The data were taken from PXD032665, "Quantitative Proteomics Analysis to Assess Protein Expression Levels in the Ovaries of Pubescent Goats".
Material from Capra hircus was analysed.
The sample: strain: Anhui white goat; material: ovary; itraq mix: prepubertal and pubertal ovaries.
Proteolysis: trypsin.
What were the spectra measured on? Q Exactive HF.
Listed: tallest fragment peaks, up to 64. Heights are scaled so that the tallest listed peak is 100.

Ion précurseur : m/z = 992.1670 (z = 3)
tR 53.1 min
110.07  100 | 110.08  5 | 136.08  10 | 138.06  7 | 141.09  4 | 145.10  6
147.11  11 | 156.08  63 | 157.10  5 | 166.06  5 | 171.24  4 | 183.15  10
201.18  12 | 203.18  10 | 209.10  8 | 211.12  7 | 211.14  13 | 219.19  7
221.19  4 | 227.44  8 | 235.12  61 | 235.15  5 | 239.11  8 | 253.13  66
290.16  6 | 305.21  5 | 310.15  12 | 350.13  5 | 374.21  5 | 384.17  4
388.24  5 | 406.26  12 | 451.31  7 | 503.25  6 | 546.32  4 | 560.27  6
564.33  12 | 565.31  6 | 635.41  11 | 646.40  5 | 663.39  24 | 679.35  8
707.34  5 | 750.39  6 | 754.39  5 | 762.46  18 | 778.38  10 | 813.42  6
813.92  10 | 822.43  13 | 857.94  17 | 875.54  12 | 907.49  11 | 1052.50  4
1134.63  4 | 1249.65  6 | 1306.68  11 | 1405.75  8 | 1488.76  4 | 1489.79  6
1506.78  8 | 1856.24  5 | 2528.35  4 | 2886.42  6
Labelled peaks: Imm-H = 110.07; Imm-Y = 136.08; y1 = 156.08; int(GV) = 157.10; int(PI-CO) = 183.15; int(HA) = 209.10; int(TH-CO) = 211.12; int(PI) = 211.14; y2-H2O = 235.12; int(TH) = 239.11; y2 = 253.13; int(THA) = 310.15; int(YEG) = 350.13; int(PIY) = 374.21; y3 = 384.17; b1 = 406.26; int(PIYE) = 503.25; b3-H2O = 546.32; int(PIYEG) = 560.27; b3 = 564.33; a4 = 635.41; b4 = 663.39; int(PIYEGF) = 707.34; b5 = 762.46; b14-H2O++ = 813.42; b14-H2O++ iso1 = 813.92; b14++ = 822.43; b15++ = 857.94; b6 = 875.54; b16++ = 907.49; b9 = 1134.63; b10 = 1249.65; b11 = 1306.68; b12 = 1405.75; b13-H2O = 1488.76; b13 = 1506.78
Peptide: [iTRAQ8plex]-TTGVVLDSGDGVTHAVPIYEGFAMPH [near certain]
Modifications: an iTRAQ 8-plex tag on the N-terminus | Monoisotopic mass: 2973.4849 Da | Precursor error: -1.9 ppm | Bond coverage: 16 of 25 | Precursor neutral mass: 2973.479 Da | Termini: one end was not made by the enzyme | Residues the ladder does not order: T2-G3, D7-G9, P17-A23